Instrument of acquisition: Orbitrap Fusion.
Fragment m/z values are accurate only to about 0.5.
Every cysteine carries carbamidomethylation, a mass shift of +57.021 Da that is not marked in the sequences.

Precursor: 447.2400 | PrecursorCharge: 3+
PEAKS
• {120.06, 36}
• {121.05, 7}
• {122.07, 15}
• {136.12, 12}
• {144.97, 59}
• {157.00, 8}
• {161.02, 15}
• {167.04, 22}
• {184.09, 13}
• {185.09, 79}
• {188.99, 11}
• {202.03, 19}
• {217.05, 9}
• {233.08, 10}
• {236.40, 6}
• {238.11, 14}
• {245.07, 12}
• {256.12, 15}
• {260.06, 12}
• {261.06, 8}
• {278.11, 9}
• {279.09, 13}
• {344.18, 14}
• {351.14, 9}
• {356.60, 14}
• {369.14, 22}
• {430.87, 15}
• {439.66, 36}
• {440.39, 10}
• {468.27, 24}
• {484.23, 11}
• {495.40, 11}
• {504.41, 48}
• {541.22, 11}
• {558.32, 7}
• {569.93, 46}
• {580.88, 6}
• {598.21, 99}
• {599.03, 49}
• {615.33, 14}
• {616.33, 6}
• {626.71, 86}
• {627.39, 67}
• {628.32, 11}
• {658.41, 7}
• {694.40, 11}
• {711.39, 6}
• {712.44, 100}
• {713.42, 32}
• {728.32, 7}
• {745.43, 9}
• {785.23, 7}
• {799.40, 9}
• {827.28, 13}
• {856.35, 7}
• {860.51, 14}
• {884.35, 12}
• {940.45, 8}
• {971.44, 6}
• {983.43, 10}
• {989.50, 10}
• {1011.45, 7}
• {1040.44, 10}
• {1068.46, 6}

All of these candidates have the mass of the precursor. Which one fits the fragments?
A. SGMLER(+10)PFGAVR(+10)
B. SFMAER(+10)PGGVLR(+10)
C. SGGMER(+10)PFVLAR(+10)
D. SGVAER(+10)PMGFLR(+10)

The peptide is SGGMER(+10)PFVLAR(+10) (C). The b and y ions that match come to 4 for A, 3 for B, 16 for C and 4 for D.

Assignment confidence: 0.99
Peaks accounted for: [(120.06, "immonium F"), (144.97, "b2"), (167.04, "y1-H2O or b4 2+"), (184.09, "b3-H2O"), (185.09, "y1"), (202.03, "b3"), (238.11, "y2-H2O"), (256.12, "y2"), (351.14, "y3-H2O"), (356.60, "y6 2+"), (369.14, "y3"), (439.66, "y7 2+"), (468.27, "y4"), (495.40, "y8-H2O 2+"), (504.41, "y8 2+"), (569.93, "y9 2+"), (598.21, "y10 2+"), (615.33, "y5"), (616.33, "y5 13C"), (626.71, "y11 2+"), (712.44, "y6"), (713.42, "y6 13C"), (971.44, "b9"), (989.50, "y8-H2O")]